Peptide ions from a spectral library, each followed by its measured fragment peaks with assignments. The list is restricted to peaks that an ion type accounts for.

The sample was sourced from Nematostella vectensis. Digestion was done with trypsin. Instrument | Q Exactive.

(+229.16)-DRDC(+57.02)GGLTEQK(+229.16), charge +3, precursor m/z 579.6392
101.071 <16> = immonium Q
102.055 <13> = immonium E
133.043 <9> = immonium C(cam)
203.102 <14> = int. TE-CO
230.170 <100> = tag ion
231.097 <14> = int. TE
251.152 <11> = b2^2+
345.196 <23> = b1
376.275 <84> = y1
408.678 <9> = b5-NH3^2+
486.323 <17> = y2-H2O
487.306 <31> = y2-NH3
504.333 <87> = y2
599.297 <14> = b3-NH3
615.366 <15> = y3-H2O
616.323 <77> = b3
633.374 <50> = y3
734.422 <54> = y4
816.345 <8> = b5-NH3
862.403 <11> = a6
873.370 <70> = b6-NH3
890.396 <42> = b6
975.486 <85> = a7
986.451 <12> = b7-NH3
1003.481 <37> = b7
1076.532 <23> = a8
1086.519 <25> = b8-H2O
1104.531 <22> = b8
1121.573 <7> = y8
1205.574 <22> = a9
1233.567 <41> = b9
1333.634 <7> = a10
1361.629 <15> = b10
1392.709 <10> = y10
Confidence: high, 99%

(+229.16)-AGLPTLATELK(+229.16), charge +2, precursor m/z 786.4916
171.112 <2> = int. GL
181.096 <3> = int. PT-H2O
199.107 <3> = int. PT
230.169 <100> = tag ion
273.211 <14> = a1
294.180 <3> = int. LPT-H2O
301.206 <23> = b1
312.190 <3> = int. LPT
330.232 <4> = a2
358.227 <62> = b2
376.274 <48> = y1
383.227 <4> = int. PTLA
443.316 <63> = a3
471.311 <90> = b3
489.358 <27> = y2
618.400 <12> = y3
641.413 <3> = a5
651.399 <3> = b5-H2O
669.408 <13> = b5
719.447 <23> = y4
754.499 <6> = a6
764.476 <11> = b6-H2O
777.484 <12> = precursor-H2O^2+
782.493 <13> = b6
790.484 <23> = y5
853.530 <13> = b7
903.567 <11> = y6
954.578 <6> = b8
1004.612 <7> = y7
1055.625 <3> = a9
1065.606 <3> = b9-H2O
1083.625 <16> = b9
1101.667 <82> = y8
1196.703 <7> = b10
1271.772 <13> = y10
Confidence: high, 99%